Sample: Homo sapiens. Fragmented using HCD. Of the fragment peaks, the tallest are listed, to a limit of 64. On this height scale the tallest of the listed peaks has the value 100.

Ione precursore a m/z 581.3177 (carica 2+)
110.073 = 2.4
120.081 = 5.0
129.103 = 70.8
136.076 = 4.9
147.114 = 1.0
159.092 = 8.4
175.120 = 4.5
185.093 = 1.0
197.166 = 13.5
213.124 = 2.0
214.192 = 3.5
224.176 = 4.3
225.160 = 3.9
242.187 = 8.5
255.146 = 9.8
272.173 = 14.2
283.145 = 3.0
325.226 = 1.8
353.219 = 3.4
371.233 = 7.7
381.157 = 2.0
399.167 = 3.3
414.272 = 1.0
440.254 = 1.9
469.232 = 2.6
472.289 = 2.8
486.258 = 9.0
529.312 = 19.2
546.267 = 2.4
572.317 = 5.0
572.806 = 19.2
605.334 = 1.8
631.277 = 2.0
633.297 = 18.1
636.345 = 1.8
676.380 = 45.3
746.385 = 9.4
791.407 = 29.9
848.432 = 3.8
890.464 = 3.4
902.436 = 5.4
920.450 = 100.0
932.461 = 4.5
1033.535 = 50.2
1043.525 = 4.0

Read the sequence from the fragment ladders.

For precursor m/z 581.3177 and charge 2+: neutral mass 1160.621 Da.

Reading the y ions from the C-terminus, with water plus a proton (19.018) as the start:
y1 175.120: +156.102 = R
y2 272.173: +97.053 = P
y4 472.289: +200.116 = a mass that would fit L/I + S, or T + V
y5 529.312: +57.023 = G
y6 676.380: +147.068 = F
y8 920.450: +244.070 = a mass that would fit D + E, or M(+15.99) + P
y9 1033.535: +113.085 = L/I
Final y -> MH+: 128.09 = K

Stepping through the b ions from the N-terminus, beginning from a proton (1.007):
b2 242.187: +241.180 = a mass that would fit K + L/I
b3 371.233: +129.046 = E
b4 486.258: +115.025 = D
b? 890.464: +404.206 = an open gap
From: last b ion; to: whole peptide (MH+ - H2O); difference: 253.15 = a mass that would fit P + R

Combined: KLEDFG(200.116 Da)PR. These steps give only the mass of each gap. Each L may be isoleucine.

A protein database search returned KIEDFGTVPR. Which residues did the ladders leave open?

Gap 200.116 -> TV (200.116)
Calculated mass 1160.619 Da; observed 1160.621 Da.

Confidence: high
Peaks accounted for: imm F 120.08, y1 175.12, a2 214.19, b2-H2O 224.18, b2-NH3 225.16, b2 242.19, y2-NH3 255.15, y2 272.17, b3-H2O 353.22, b3 371.23, b4-NH3 469.23, y4 472.29, b4 486.26, y5 529.31, p-H2O^2+ 572.32, p-NH3^2+ 572.81, y6 676.38, b8 890.46, y8-H2O 902.44, y8 920.45, y9 1033.54